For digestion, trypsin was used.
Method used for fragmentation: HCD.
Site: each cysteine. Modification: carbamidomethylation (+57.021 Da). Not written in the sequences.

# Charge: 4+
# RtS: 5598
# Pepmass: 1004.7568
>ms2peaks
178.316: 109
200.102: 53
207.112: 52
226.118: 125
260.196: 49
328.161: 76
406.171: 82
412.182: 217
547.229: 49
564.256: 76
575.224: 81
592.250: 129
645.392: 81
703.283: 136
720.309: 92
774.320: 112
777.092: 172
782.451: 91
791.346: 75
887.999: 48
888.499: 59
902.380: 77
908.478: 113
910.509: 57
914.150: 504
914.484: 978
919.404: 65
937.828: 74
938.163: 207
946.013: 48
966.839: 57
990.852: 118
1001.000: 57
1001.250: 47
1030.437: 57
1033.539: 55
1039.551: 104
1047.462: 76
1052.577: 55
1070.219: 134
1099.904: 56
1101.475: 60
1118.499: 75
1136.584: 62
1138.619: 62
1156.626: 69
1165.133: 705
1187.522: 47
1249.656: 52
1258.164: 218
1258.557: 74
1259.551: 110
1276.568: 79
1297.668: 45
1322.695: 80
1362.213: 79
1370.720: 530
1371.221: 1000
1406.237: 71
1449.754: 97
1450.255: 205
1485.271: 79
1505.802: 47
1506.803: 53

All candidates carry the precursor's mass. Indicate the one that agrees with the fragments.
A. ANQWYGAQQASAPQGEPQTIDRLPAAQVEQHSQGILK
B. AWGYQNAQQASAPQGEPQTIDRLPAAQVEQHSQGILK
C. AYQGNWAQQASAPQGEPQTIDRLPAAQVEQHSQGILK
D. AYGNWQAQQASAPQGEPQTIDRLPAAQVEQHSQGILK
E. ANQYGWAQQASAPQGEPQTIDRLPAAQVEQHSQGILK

(D)
Count the b and y ions that match: 25 for A, 25 for B, 25 for C, 27 for D and 25 for E.

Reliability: near certain
Ion assignments: 260.196 is y2 | 645.392 is y6 | 782.451 is y7 | 910.509 is y8 | 1039.551 is y9 | 1138.619 is y10 | 1505.802 is y14 | 887.999 is y16²⁺ | 1052.577 is y19²⁺ | 1165.133 is y21²⁺ | 777.092 is y21³⁺ | 1258.164 is y23²⁺ | 1370.720 is y25²⁺ | 914.150 is y25³⁺ | 1406.237 is y26²⁺ | 937.828 is y26³⁺ | 1449.754 is y27²⁺ | 966.839 is y27³⁺ | 1485.271 is y28²⁺ | 406.171 is b4 | 592.250 is b5 | 720.309 is b6 | 791.346 is b7 | 919.404 is b8 | 1047.462 is b9 | 1118.499 is b10 | 1276.568 is b12 | 1249.656 is y11-NH3 | 1156.626 is y21-NH3²⁺ | 1362.213 is y25-NH3²⁺ | 575.224 is b5-NH3 | 703.283 is b6-NH3 | 774.320 is b7-NH3 | 902.380 is b8-NH3 | 1030.437 is b9-NH3 | 1101.475 is b10-NH3 | 1187.522 is b11-H2O | 1258.557 is b12-H2O | 1259.551 is b12-NH3 | 207.112 is a2 | 564.256 is a5 | 200.102 is internal-QA | 226.118 is internal-PQ | 328.161 is internal-QAQ | 412.182 is internal-PQGE | 888.499 is y16²⁺ iso1 | 914.484 is y25³⁺ iso1 | 938.163 is y26³⁺ iso1 | 1371.221 is y25²⁺ iso1 | 1450.255 is y27²⁺ iso1 | 1506.803 is y14 iso1